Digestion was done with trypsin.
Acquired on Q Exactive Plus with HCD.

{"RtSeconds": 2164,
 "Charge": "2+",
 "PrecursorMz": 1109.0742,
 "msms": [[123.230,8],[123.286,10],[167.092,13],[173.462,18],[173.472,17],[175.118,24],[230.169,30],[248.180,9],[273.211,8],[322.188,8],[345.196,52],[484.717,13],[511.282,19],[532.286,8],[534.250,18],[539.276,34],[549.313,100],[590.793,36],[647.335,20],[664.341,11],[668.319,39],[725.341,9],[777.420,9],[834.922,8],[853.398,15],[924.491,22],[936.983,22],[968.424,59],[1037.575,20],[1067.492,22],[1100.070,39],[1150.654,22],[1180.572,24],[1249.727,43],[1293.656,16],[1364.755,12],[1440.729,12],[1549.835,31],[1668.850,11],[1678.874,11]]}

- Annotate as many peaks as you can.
  y1 at 175.118, y2 at 322.188, y4 at 549.313, y5 at 664.341, y6 at 777.420, y7 at 924.491, y8 at 1037.575, y9 at 1150.654, y10 at 1249.727, y11 at 1364.755, y13 at 1549.835, y14 at 1678.874, y15++ at 936.983, b1 at 345.196, b2 at 539.276, b3 at 668.319, b4 at 725.341, b5 at 853.398, b6 at 968.424, b7 at 1067.492, b8 at 1180.572, b8++ at 590.793, b9 at 1293.656, b9++ at 647.335, b10 at 1440.729, b12 at 1668.850, b12++ at 834.922, y4-NH3 at 532.286, a2 at 511.282, precursor-H2O++ at 1100.070, whole tag at 230.169

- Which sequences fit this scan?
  {"[+229.1629]-DH[+57.0215]EGQDVLLFIDNIFR": "90%"}

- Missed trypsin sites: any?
  No.